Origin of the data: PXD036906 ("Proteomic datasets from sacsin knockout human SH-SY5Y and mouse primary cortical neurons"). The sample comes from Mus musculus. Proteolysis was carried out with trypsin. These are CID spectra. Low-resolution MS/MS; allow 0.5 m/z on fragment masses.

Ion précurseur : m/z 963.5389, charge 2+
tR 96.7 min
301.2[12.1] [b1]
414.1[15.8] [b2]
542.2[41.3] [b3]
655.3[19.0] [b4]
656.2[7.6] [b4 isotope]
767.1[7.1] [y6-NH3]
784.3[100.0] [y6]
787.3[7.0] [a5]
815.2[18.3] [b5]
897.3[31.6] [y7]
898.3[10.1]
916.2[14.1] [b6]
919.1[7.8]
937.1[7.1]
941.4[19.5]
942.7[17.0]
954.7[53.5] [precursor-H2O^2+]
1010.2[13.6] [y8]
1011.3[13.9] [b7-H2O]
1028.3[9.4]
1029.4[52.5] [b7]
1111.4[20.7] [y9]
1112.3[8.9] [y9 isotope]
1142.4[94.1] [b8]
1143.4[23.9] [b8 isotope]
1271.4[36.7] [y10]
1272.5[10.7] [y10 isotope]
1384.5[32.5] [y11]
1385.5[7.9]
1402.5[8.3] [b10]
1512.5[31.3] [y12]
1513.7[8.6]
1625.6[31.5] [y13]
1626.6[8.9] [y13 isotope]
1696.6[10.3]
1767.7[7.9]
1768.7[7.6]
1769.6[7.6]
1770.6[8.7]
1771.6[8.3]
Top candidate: [+229.1629]-ALQLC[+57.0215]TLLPYYSVR
Confidence in the match: 0.99
Monoisotopic mass: 1925.0647 Da; Bonds covered: 9 of 13; Observed mass: 1925.063 Da; Order not shown by the fragments: P9-Y10, Y11-R14